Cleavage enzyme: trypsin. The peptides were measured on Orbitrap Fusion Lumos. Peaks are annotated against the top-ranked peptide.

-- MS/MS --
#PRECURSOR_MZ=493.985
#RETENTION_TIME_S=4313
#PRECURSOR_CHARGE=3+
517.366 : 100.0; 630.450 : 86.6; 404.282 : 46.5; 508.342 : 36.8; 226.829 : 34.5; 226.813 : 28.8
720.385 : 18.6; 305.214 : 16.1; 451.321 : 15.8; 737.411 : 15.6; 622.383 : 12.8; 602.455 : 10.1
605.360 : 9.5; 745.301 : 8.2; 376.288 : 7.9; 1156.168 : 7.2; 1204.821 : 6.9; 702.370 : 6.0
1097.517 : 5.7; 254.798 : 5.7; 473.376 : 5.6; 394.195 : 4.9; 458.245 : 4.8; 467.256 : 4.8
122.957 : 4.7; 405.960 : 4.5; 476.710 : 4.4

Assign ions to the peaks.
517.366 (b2); 630.450 (b3); 404.282 (b1); 508.342 (y2); 720.385 (y4-NH3); 305.214 (whole tag); 451.321 (y1); 737.411 (y4); 622.383 (y3); 602.455 (a3); 605.360 (y3-NH3); 376.288 (a1)

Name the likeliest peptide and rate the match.
1) [+304.2071]-VLLIDNGK[+304.2071]	0.99